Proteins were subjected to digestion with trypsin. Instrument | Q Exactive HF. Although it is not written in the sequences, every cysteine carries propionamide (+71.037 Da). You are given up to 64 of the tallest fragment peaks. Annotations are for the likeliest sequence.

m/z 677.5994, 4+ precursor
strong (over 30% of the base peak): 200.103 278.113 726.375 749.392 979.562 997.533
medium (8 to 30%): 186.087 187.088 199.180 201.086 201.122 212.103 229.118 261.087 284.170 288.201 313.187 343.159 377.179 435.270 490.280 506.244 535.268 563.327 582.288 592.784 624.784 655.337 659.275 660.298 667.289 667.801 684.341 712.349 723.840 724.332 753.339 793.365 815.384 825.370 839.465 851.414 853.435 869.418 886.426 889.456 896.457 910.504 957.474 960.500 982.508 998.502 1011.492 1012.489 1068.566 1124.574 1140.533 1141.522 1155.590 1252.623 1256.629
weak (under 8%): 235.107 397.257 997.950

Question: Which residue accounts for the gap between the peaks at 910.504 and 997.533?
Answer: Delta = 87.029; match: serine (S) (residue mass 87.032).

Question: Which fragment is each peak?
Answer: 284.170 -> y2 | 397.257 -> y3 | 655.337 -> y5 | 726.375 -> y6 | 839.465 -> y7 | 910.504 -> y8 | 997.533 -> y9 | 1068.566 -> y10 | 1155.590 -> y11 | 1256.629 -> y12 | 200.103 -> b2 | 313.187 -> b3 | 853.435 -> b7 | 1252.623 -> b11 | 684.341 -> y13-NH3++ | 982.508 -> b19-H2O++

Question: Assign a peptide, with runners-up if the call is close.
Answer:
1) AQIQQFHSQIAAQTSASALAEELHK | 99%

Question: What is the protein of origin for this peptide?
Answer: Kinectin 1 (KTN1, A0AAA9SFW6), residues 583 to 607.

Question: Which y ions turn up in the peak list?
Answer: y2, y3, y5, y6, y7, y8, y9, y10, y11 and y12.

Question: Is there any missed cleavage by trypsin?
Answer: No missed cleavages.

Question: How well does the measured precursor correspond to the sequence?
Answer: That is an error of -1.5 ppm, since the calculated m/z is 677.6004.